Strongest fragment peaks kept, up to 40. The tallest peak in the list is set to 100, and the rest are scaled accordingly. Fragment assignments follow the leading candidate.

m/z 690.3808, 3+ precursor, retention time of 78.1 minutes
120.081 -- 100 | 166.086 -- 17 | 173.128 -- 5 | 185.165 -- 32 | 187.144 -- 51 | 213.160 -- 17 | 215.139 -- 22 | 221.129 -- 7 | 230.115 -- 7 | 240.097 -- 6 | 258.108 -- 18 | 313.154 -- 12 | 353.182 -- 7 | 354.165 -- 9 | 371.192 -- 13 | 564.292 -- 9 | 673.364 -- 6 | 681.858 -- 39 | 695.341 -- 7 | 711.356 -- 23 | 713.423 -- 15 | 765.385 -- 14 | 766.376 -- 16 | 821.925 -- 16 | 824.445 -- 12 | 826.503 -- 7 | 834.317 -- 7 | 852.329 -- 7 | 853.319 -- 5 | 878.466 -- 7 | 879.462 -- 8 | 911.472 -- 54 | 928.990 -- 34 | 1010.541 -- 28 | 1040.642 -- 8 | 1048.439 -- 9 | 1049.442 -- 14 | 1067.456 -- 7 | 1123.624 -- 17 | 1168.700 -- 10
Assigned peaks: no assignments
Peptide matches: not identified

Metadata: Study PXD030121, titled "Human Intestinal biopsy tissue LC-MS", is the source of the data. Sample organism: Homo sapiens. Conditions of this sample: material: colon biopsy tissue; clinical group: severe ulcerative colitis; treatment: none (no infliximab history). Enzyme used for proteolysis: trypsin. Spectra were recorded on Orbitrap Exploris 480 using HCD fragmentation.